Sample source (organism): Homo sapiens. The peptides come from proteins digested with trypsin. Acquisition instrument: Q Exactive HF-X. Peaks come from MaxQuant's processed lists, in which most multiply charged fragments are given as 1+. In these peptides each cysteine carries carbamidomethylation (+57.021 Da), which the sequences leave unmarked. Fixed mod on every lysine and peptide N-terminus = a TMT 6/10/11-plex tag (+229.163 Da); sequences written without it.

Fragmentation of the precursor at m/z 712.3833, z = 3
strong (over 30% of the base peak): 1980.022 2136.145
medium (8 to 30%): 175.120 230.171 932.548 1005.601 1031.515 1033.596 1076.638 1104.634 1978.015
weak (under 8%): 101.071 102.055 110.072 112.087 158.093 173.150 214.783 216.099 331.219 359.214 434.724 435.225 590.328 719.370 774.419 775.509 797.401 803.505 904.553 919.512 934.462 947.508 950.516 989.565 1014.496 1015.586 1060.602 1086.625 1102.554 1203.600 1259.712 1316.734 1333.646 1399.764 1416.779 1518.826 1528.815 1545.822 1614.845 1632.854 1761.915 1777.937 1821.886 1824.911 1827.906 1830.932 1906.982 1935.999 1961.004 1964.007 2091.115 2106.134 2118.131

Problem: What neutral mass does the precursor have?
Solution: Taking the proton mass 1.00728 off the m/z and then multiplying by 3 gives 2134.128 Da.

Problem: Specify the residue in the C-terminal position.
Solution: Arginine, symbol R.

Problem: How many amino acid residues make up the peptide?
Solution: Its length is 16 residues.

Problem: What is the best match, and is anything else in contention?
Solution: ESKETAPGGTESQSLR [very strong]

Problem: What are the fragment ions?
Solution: {"101.071": "imm Q", "102.055": "imm E", "112.087": "imm R-NH3", "158.093": "y1-NH3", "175.120": "y1", "216.099": "internal GGT", "230.171": "tag ion", "331.219": "a1", "359.214": "b1", "590.328": "y5", "719.370": "y6", "775.509": "a3", "803.505": "b3", "904.553": "a4", "932.548": "b4", "934.462": "y9", "1005.601": "a5", "1014.496": "y10-NH3", "1015.586": "b5-H2O", "1031.515": "y10", "1033.596": "b5", "1076.638": "a6", "1086.625": "b6-H2O", "1102.554": "y11", "1104.634": "b6", "1203.600": "y12", "1416.779": "b10", "1545.822": "b11", "1614.845": "b12-H2O", "1632.854": "b12", "1830.932": "b14-NH3"}

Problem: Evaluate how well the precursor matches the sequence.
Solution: The computed m/z is 712.3830; the error is therefore +0.4 ppm.

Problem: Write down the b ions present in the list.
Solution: b1, b3, b4, b5, b6, b10, b11 and b12.

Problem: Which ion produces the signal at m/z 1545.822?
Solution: The peak at m/z 1545.822 is the ion b11, which here means the first 11 residues (ESKETAPGGTE), charge 1+.

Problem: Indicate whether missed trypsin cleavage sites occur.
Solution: Yes, 1; the enzyme did not cut after K3.